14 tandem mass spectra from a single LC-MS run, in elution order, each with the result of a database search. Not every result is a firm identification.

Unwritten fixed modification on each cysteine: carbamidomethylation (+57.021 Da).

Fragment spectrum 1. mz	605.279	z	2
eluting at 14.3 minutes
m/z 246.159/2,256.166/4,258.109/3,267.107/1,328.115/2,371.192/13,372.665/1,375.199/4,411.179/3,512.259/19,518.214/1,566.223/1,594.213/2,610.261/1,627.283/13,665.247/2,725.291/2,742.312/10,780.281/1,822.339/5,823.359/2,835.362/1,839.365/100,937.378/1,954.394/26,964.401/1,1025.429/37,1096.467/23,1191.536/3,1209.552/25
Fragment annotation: [(246.16, "y2+"), (375.20, "y3+"), (512.26, "y4+"), (627.28, "y5+"), (742.31, "y6+"), (839.37, "y7+"), (954.39, "y8+"), (1025.43, "y9+"), (1096.47, "y10+"), (256.17, "b3+"), (371.19, "b4+"), (835.36, "b8+"), (964.40, "b9+"), (610.26, "y5-NH3+"), (725.29, "y6-NH3+"), (822.34, "y7-NH3+"), (411.18, "y7-H2O++"), (1209.55, "precursor+"), (258.11, "int(AAD)"), (267.11, "int(HE)"), (328.12, "int(DPD)"), (594.21, "int(PDDHE)")]
Sequences that fit:
1. LAADPDDHEAR, probability 99%
Modifications: none
Cleavages seen: 9 of 10
Neutral mass: 1208.543 Da
Order not shown by the fragments: A10-R11

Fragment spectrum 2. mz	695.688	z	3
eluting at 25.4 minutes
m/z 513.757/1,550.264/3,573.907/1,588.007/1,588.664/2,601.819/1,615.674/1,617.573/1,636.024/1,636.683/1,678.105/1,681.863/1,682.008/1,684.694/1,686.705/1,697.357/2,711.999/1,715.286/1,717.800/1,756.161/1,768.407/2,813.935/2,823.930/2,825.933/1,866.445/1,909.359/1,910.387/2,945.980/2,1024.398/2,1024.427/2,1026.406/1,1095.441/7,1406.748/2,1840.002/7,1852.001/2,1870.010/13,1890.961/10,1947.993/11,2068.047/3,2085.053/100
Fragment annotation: [(1406.75, "y12+"), (768.41, "y13++"), (1890.96, "y16+"), (945.98, "y16++"), (1947.99, "y17+"), (550.26, "b5+"), (823.93, "b15++"), (2085.05, "precursor+")]
Sequences that fit:
1. HGQNLESTRPGVEIQTYR, probability 90%
Modifications: none
Cleavages seen: 5 of 17
Neutral mass: 2084.042 Da
Order not shown by the fragments: Q3-L5, S7-Q15, T16-R18

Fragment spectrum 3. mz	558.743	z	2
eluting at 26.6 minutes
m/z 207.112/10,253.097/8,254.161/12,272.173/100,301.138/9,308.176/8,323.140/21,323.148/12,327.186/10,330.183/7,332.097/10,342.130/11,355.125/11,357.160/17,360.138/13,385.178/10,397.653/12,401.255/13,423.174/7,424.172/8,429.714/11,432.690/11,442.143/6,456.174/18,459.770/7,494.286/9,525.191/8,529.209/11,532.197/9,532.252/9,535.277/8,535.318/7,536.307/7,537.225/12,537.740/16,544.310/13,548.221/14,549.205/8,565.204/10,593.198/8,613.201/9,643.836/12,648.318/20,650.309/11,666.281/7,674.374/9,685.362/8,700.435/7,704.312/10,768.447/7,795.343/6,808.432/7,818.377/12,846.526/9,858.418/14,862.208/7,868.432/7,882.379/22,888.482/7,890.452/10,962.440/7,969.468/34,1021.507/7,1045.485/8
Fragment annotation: [(272.17, "y2+"), (648.32, "y6+"), (795.34, "y7+"), (882.38, "y8+"), (254.16, "y2-H2O+"), (818.38, "y8-CH4SO+"), (432.69, "y8-H2O++"), (565.20, "b6-H2O+"), (207.11, "a2+")]
Sequences that fit:
1. SFSM[+15.9949]GGFDPR, probability 90%
Modifications: oxidation on M4
Cleavages seen: 4 of 9
Neutral mass: 1115.471 Da
Order not shown by the fragments: S1-F2, G5-D8, P9-R10

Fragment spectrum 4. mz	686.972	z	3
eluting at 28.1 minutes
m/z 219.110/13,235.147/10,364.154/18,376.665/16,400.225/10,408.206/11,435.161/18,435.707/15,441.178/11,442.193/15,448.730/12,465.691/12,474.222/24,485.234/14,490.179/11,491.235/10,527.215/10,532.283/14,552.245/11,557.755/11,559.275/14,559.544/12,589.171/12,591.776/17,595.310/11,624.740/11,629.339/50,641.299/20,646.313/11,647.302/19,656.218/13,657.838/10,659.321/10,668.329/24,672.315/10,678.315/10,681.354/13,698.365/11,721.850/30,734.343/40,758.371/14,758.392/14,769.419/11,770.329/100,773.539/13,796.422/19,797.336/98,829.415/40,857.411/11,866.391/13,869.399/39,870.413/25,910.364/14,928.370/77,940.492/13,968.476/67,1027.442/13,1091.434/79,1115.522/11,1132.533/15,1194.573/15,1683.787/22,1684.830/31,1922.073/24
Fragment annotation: [(797.34, "y7+"), (928.37, "y8+"), (1091.43, "y9+"), (641.30, "b6+"), (770.33, "b7+"), (869.40, "b8+"), (968.48, "b9+"), (474.22, "y4-H2O+"), (910.36, "y8-H2O+"), (1027.44, "y9-CH4SO+"), (376.67, "b7-H2O++"), (557.76, "b10-NH3++"), (668.33, "int(PQDEVV)")]
Sequences that fit:
1. DGKPQDEVVYMSAM[+15.9949]EESK, probability 90%
Modifications: oxidation on M14
Cleavages seen: 6 of 17
Neutral mass: 2057.894 Da
Order not shown by the fragments: D1-D6, S12-K18

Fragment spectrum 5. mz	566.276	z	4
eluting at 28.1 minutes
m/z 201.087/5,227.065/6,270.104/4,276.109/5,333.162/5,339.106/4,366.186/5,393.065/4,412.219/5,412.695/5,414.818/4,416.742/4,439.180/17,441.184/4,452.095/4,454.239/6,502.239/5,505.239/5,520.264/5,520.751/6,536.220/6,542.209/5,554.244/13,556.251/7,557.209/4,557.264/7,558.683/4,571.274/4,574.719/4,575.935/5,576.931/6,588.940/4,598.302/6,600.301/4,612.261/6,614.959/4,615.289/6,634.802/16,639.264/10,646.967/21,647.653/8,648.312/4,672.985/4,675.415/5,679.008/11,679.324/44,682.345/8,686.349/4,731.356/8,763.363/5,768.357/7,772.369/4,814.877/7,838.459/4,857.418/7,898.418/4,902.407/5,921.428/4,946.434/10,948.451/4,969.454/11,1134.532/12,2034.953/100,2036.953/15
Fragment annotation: [(554.24, "y4+"), (682.35, "y5+"), (634.80, "y10++"), (763.36, "y12++"), (571.27, "y14+++"), (969.45, "y16++"), (2034.95, "y17+"), (333.16, "y5-NH3++"), (648.31, "b7-H2O+"), (439.18, "int(PPED)"), (542.21, "int(PEDAE)"), (639.26, "int(PPEDAE)")]
Sequences that fit:
1. GGLPPEDAEKTEDQLKDEYK, probability 90%
Modifications: none
Cleavages seen: 7 of 19
Neutral mass: 2261.075 Da
Order not shown by the fragments: G1-L3, P5-E6, D7-A8, E9-K10, T11-L15, D17-K20

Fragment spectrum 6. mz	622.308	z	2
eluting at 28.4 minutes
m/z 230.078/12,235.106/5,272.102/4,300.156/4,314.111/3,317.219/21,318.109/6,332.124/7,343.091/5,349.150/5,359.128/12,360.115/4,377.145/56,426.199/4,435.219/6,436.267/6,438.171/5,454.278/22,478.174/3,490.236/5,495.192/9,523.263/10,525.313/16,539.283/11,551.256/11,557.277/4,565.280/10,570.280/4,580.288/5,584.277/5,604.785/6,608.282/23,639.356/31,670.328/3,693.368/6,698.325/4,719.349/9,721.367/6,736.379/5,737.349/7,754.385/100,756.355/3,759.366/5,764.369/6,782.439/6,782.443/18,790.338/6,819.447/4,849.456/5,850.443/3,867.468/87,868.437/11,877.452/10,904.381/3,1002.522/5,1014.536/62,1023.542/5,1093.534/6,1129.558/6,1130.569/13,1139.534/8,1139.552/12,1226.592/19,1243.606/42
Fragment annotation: [(317.22, "y3+"), (454.28, "y4+"), (525.31, "y5+"), (639.36, "y6+"), (754.39, "y7+"), (867.47, "y8+"), (1014.54, "y9+"), (1129.56, "y10+"), (565.28, "y10++"), (230.08, "b2+"), (377.15, "b3+"), (490.24, "b4+"), (790.34, "b7+"), (436.27, "y4-H2O+"), (736.38, "y7-H2O+"), (737.35, "y7-NH3+"), (849.46, "y8-H2O+"), (850.44, "y8-NH3+"), (360.12, "b3-NH3+"), (349.15, "a3+"), (1243.61, "precursor+"), (438.17, "int(DNAH)")]
Sequences that fit:
1. NDFLDNAHGLK, probability 99%
Modifications: none
Cleavages seen: 8 of 10
Neutral mass: 1242.601 Da
Order not shown by the fragments: G9-K11

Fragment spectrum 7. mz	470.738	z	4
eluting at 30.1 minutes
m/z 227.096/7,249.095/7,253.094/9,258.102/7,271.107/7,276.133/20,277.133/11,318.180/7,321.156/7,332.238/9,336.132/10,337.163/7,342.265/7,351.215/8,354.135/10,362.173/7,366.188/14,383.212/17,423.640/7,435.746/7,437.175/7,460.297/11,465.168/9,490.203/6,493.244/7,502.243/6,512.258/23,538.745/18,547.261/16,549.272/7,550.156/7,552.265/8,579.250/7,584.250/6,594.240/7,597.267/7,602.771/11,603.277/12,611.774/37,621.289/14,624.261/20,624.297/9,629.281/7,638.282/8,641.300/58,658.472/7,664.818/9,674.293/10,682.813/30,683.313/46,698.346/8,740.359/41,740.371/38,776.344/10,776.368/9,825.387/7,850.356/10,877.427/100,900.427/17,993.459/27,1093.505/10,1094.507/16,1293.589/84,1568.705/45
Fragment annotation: [(383.21, "y3+"), (512.26, "y4+"), (641.30, "y5+"), (321.16, "y5++"), (740.37, "y6+"), (877.43, "y7+"), (1093.51, "y9+"), (547.26, "y9++"), (611.77, "y10++"), (1293.59, "y11+"), (682.81, "y12++"), (1568.71, "y14+"), (366.19, "y3-NH3+"), (362.17, "y6-NH3++"), (538.75, "y9-NH3++"), (602.77, "y10-H2O++"), (638.28, "y11-H2O++"), (674.29, "y12-NH3++"), (776.34, "y14-NH3++"), (825.39, "y15-H2O++"), (740.36, "b14-H2O++"), (253.09, "int(DH)"), (276.13, "int(GFA)"), (603.28, "y10-H2O++ isotope"), (683.31, "y12++ isotope")]
Sequences that fit:
1. LVVGFAAETDHVEEHAR, probability 99%
Modifications: none
Cleavages seen: 10 of 16
Neutral mass: 1878.923 Da
Order not shown by the fragments: L1-V3, G4-F5, T9-D10, H15-R17

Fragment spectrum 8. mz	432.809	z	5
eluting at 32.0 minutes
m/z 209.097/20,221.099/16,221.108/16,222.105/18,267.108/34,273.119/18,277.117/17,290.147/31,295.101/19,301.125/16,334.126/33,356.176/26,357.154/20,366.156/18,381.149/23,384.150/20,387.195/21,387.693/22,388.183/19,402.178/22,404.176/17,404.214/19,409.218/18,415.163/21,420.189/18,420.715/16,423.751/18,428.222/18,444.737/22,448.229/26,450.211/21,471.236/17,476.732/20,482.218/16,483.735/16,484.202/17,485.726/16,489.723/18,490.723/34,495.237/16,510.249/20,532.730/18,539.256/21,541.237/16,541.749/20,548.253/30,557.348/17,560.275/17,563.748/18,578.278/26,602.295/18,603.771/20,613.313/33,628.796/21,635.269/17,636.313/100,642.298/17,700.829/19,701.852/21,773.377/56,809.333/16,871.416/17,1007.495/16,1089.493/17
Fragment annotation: [(290.15, "y2+"), (636.31, "y5+"), (773.38, "y6+"), (387.20, "y6++"), (277.12, "b2+"), (273.12, "y2-NH3+"), (420.19, "y3-NH3+"), (548.25, "y4-NH3+"), (700.83, "y11-H2O++"), (563.75, "b9-NH3++"), (402.18, "int(TYH)")]
Sequences that fit:
1. FEHNITYHTMLHAQFDR, probability 90%
Modifications: none
Cleavages seen: 4 of 16
Neutral mass: 2159.009 Da
Order not shown by the fragments: F1-E2, H3-L11, A13-F15, D16-R17

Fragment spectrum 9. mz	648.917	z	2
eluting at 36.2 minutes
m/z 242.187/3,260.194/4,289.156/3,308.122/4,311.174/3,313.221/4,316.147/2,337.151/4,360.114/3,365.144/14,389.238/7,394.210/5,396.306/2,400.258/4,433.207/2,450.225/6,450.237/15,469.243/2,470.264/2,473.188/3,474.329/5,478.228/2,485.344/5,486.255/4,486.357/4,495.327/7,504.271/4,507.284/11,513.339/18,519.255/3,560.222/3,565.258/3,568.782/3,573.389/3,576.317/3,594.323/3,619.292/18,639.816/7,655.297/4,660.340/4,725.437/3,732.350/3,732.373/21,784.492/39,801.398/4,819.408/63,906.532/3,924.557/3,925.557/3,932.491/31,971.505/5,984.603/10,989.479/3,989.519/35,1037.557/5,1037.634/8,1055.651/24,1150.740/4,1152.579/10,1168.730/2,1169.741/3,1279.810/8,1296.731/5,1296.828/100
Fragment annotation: [(260.19, "y2+"), (474.33, "y4+"), (573.39, "y5+"), (784.49, "y7+"), (984.60, "y9+"), (1055.65, "y10+"), (1168.73, "y11+"), (242.19, "b2+"), (313.22, "b3+"), (400.26, "b4+"), (513.34, "b5+"), (924.56, "b9+"), (1037.63, "b10+"), (1150.74, "b11+"), (495.33, "b5-H2O+"), (906.53, "b9-H2O+"), (485.34, "a5+"), (1296.83, "precursor+"), (311.17, "int(PNV)"), (925.56, "b9+ isotope"), (1169.74, "y11+ isotope")]
Sequences that fit:
1. KLASLPNVTIIK, probability 99%
Modifications: none
Cleavages seen: 10 of 11
Neutral mass: 1295.819 Da
Order not shown by the fragments: P6-N7
Another precursor seems to contribute: SGYGLSLDDELK/2 at m/z 648.82, with b3+ 308.12, b4+ 365.14, y3+ 389.24, b5+ 478.23, b6+ 565.26, y5+ 619.29, y6+ 732.37, y7+ 819.41, y8+ 932.49, y9+ 989.52, y10+ 1152.58

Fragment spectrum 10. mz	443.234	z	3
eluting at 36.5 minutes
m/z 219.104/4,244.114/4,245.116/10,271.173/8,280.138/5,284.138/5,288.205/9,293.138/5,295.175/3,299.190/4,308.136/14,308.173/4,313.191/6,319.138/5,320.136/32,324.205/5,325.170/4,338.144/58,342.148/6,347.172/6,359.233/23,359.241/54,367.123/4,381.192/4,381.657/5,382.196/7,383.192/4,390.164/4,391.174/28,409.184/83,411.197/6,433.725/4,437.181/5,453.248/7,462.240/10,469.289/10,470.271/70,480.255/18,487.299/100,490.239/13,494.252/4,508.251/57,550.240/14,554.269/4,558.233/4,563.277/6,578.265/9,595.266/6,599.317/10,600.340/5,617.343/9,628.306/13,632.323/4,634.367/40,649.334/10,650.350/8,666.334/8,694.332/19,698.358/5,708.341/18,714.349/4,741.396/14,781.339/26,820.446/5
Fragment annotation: [(288.21, "y2+"), (359.24, "y3+"), (487.30, "y4+"), (634.37, "y5+"), (820.45, "y6+"), (338.14, "b3+"), (409.18, "b4+"), (508.25, "b5+"), (694.33, "b6+"), (271.17, "y2-NH3+"), (469.29, "y4-H2O+"), (470.27, "y4-NH3+"), (617.34, "y5-NH3+"), (320.14, "b3-H2O+"), (391.17, "b4-H2O+"), (490.24, "b5-H2O+"), (480.26, "a5+"), (666.33, "a6+"), (308.17, "int(HAV)"), (347.17, "int(FQA)"), (494.25, "int(HAVW)")]
Sequences that fit:
1. EAHAVWFQALR, probability 99%
Modifications: none
Cleavages seen: 7 of 10
Neutral mass: 1326.680 Da
Order not shown by the fragments: E1-H3, L10-R11

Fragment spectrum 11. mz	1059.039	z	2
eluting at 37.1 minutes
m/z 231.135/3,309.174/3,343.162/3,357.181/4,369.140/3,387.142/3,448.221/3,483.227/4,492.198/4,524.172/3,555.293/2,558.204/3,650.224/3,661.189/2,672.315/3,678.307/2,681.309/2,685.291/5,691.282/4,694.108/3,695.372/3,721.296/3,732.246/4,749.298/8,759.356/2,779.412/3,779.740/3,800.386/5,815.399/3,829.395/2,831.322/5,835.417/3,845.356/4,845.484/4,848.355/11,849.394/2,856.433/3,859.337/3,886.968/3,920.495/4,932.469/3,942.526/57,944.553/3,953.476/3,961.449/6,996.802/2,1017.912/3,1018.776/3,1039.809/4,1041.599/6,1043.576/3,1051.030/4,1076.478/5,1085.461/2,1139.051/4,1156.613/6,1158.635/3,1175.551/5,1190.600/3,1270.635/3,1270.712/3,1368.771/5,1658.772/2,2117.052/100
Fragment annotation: [(845.48, "y7+"), (942.53, "y8+"), (1041.60, "y9+"), (1156.61, "y10+"), (1368.77, "y12+"), (886.97, "y15++"), (492.20, "b4+"), (749.30, "b6+"), (848.36, "b7+"), (961.45, "b8+"), (1076.48, "b9+"), (1175.55, "b10+"), (231.14, "y2-NH3+"), (831.32, "b7-NH3+"), (695.37, "int(PQQEVI)")]
Sequences that fit:
1. VNMM[+15.9949]EQVLDVPQQEVITK, probability 80%
2. VNM[+15.9949]MEQVLDVPQQEVITK, probability 10%
Neutral mass: 2116.063 Da

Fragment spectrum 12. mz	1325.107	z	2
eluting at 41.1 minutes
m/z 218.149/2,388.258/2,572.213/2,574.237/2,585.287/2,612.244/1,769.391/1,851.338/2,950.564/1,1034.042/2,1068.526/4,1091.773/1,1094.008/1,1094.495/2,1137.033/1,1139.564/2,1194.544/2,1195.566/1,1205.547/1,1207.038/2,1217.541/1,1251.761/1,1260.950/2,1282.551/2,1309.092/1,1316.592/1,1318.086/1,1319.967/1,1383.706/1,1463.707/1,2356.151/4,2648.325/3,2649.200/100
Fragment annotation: [(218.15, "y2+"), (388.26, "y4+"), (769.39, "y7+"), (1068.53, "y10+"), (1139.56, "y11+"), (1194.54, "y23++"), (1463.71, "y14-H2O+"), (1316.59, "precursor-NH3++"), (2649.20, "precursor+")]
Sequences that fit:
1. FNGFGETDTAQVQDAPMASMYGLAK, probability 90%
Modifications: none
Cleavages seen: 6 of 24
Neutral mass: 2648.199 Da
Order not shown by the fragments: F1-N2, G3-D14, P16-A18, S19-Y21, G22-L23, A24-K25

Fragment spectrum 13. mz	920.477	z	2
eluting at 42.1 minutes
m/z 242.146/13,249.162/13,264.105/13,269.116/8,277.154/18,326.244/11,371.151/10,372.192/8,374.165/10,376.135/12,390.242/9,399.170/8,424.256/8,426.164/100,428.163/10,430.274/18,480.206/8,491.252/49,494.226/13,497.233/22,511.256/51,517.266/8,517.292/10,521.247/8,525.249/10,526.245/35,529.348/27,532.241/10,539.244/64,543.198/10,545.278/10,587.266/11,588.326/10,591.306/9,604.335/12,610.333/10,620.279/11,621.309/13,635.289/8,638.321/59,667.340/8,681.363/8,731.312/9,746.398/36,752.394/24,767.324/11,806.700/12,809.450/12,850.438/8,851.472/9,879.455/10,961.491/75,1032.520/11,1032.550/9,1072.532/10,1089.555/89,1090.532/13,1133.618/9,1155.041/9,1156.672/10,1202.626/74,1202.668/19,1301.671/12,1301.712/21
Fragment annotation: [(430.27, "y4+"), (529.35, "y5+"), (746.40, "y7+"), (961.49, "y10+"), (1032.52, "y11+"), (1089.56, "y12+"), (545.28, "y12++"), (1202.63, "y13+"), (1301.71, "y14+"), (426.16, "b3+"), (539.24, "b4+"), (638.32, "b5+"), (879.46, "b8+"), (1072.53, "y12-NH3+"), (521.25, "b4-H2O+"), (511.26, "a4+"), (851.47, "a8+"), (249.16, "int(YI-CO)"), (277.15, "int(YI)"), (326.24, "int(IVI)"), (491.25, "int(DYIV)")]
Sequences that fit:
1. FDYIVIGAGSAGCVLAAR, probability 99%
Modifications: only the fixed ones
Cleavages seen: 9 of 17
Neutral mass: 1838.939 Da
Order not shown by the fragments: F1-Y3, G9-A11, G12-C13, L15-R18

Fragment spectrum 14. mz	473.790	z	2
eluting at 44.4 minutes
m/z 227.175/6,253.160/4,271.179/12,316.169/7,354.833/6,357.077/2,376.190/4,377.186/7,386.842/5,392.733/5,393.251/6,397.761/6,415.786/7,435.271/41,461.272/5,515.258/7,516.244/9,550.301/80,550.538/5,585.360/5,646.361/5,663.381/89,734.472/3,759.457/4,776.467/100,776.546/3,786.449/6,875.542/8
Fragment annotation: [(435.27, "y3+"), (550.30, "y4+"), (663.38, "y5+"), (776.47, "y6+"), (875.54, "y7+"), (271.18, "y2-NH3+"), (646.36, "y5-NH3+"), (227.18, "int(LL)"), (376.19, "int(LDF)")]
Sequences that fit:
1. AVLLDFLR, probability 99%
Modifications: none
Cleavages seen: 5 of 7
Neutral mass: 945.565 Da
Order not shown by the fragments: F6-R8

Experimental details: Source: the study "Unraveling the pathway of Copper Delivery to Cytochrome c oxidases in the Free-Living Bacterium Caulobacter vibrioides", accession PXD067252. The sample comes from Caulobacter vibrioides NA1000. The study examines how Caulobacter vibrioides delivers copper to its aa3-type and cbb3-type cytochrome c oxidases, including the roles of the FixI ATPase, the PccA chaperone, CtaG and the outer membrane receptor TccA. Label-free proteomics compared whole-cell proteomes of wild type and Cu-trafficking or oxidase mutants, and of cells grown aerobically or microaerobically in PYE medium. Recorded for this sample: strain: NA1000; material: whole cells. Peptides were generated by digestion with trypsin. Instrument = timsTOF Pro.